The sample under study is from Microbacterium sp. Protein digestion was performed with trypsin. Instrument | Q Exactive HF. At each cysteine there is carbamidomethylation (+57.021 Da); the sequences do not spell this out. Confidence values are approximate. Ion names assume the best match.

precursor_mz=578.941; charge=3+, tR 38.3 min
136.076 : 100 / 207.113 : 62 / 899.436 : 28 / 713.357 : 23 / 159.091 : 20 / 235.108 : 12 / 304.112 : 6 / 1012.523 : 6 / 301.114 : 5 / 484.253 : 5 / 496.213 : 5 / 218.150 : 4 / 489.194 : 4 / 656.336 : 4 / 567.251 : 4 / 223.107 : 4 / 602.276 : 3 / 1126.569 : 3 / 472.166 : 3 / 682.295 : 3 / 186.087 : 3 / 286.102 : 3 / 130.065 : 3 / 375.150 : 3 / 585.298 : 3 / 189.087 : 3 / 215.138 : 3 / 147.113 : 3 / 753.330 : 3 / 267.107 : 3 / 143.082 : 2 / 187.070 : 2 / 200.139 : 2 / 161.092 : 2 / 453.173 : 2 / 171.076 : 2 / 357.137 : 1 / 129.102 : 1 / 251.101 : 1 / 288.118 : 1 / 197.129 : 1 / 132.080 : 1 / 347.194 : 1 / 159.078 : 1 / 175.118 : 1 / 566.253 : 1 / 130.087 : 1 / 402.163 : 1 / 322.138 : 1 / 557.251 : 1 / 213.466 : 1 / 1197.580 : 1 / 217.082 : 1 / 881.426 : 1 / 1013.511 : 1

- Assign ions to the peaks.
  y1 +K = 147.113 | y2 +A = 218.150 | y3 +E = 347.194 | y4 +H = 484.253 | y5 +T = 585.298 | y6 +A = 656.336 | y7 +G = 713.357 | y8 +W = 899.436 | y9 +I = 1012.523 | y10 +N = 1126.569 | b2 +AY = 235.108 | b3 +S = 322.138 | y1-H2O = 129.102 | y1-NH3 = 130.087 | y2-H2O = 200.139 | y8-H2O = 881.426 | a2 = 207.113 | DA-CO internal = 159.078 | ST-CO internal = 161.092 | ST-H2O internal = 171.076 | AN internal = 186.087 | DA internal = 187.070 | ST internal = 189.087 | TD internal = 217.082 | YS-CO internal = 223.107 | YS internal = 251.101 | HE internal = 267.107 | STD-H2O internal = 286.102 | TDA internal = 288.118 | DAN internal = 301.114 | STD internal = 304.112 | STDA internal = 375.150 | TDAN internal = 402.163 | imm. Y = 136.076 | imm. W = 159.091

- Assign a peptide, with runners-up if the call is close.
  AYSTDANIWGATHEAK - near certain

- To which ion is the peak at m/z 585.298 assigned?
  You are looking at y5 at m/z 585.298, which corresponds to the last 5 residues (THEAK), charge 1+.

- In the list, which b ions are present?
  b2 and b3.